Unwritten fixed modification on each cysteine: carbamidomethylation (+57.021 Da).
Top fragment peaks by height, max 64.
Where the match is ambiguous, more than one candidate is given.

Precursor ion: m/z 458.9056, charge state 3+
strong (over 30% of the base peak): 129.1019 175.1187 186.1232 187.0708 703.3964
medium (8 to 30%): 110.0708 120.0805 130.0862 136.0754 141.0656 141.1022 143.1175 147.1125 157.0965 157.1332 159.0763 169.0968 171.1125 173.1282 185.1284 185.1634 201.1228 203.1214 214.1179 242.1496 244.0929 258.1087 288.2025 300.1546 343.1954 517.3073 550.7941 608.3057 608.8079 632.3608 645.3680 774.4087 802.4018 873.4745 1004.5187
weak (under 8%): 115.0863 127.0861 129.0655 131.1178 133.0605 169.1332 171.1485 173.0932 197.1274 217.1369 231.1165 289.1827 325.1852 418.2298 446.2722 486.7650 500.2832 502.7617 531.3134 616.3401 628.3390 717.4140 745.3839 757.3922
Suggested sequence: ADAIMVEQANGKK (very strong, 99%)
Formula: C57H99N17O20S; Intensity explained: 34%; Bond coverage: 9 of 12; Neutral mass: 1373.695 Da; Residues whose order the peaks leave open: A1-D2, N10-K12
Fragment assignments: y1-H2O+ 129.1019, y1-NH3+ 130.0862, y1+ 147.1125, a2+ 159.0763, b2+ 187.0708, b3+ 258.1087, int(DAI) 300.1546, y4+ 446.2722, y5-NH3+ 500.2832, y9++ 502.7617, y5+ 517.3073, y10-NH3++ 550.7941, y6-NH3+ 628.3390, y6+ 645.3680, y7+ 774.4087, y8+ 873.4745, y9+ 1004.5187

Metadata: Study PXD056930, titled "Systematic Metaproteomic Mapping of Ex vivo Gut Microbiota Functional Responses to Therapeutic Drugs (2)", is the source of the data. Sample details: organism: human gut metagenome; material: feces (ex vivo cultured gut microbiota). The proteins were cleaved with trypsin. The instrument in this experiment was Orbitrap Exploris 480; ions were fragmented by HCD.